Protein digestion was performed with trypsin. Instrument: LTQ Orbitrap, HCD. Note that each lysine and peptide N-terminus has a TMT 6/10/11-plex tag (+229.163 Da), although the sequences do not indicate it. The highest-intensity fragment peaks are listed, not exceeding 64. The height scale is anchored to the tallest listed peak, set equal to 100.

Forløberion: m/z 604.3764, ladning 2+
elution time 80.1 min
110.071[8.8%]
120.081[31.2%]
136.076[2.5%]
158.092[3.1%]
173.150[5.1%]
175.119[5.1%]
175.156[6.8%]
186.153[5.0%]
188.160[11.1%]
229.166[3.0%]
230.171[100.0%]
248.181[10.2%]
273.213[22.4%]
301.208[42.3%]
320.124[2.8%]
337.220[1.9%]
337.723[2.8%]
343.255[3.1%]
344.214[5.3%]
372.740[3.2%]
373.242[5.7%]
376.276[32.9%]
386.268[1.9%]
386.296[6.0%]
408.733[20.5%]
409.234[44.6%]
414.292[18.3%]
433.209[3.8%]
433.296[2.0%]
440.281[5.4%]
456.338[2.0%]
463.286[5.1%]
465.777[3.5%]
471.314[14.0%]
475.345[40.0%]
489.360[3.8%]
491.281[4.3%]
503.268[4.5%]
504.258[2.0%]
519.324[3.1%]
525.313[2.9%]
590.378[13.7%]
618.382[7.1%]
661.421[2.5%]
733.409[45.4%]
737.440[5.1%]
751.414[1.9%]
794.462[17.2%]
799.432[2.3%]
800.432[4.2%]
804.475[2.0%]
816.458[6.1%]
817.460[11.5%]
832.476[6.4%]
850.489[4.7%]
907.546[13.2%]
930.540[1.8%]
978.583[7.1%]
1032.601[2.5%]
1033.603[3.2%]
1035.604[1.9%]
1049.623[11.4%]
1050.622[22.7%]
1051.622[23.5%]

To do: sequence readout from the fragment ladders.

Taking the precursor at m/z 604.3764 with its charge of 2+, we get a neutral mass of 1206.738 Da.

y ladder from the C-terminus, baseline water + proton = 19.018:
y1 376.276: +357.258 = K(+229.16)
y2 475.345: +99.069 = V
y4 737.440: +262.095 = a gap that fits D + F, or M + M (order open)
y5 794.462: +57.022 = G
y6 907.546: +113.084 = L/I
Difference between MH+ and the last y ion: 300.20 = A with the terminal +229.16

b ions read from the N-terminal end; the starting point is a proton (1.007):
b1 301.208: +300.201 = A with the terminal +229.16
b2 414.292: +113.084 = L/I
b3 471.314: +57.022 = G
b4 618.382: +147.068 = F
b5 733.409: +115.027 = D
b6 832.476: +99.067 = V
Difference between MH+ less water and the last b ion: 357.26 = K(+229.16)

The spectrum matches ALGFDVK, whose calculated mass is 1206.738 Da. Telling L from I takes more than these masses.

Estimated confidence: near certain, 99%
Ions assigned: whole tag = 230.171 | b5 = 733.409 | b1 = 301.208 | y2 = 475.345 | y1 = 376.276 | imm. F = 120.081 | a1 = 273.213 | b2 = 414.292 | y5 = 794.462 | b3 = 471.314 | y6 = 907.546 | b4 = 618.382 | b6 = 832.476 | a2 = 386.296 | y4 = 737.440 | internal LGFD = 433.209 | internal GFD = 320.124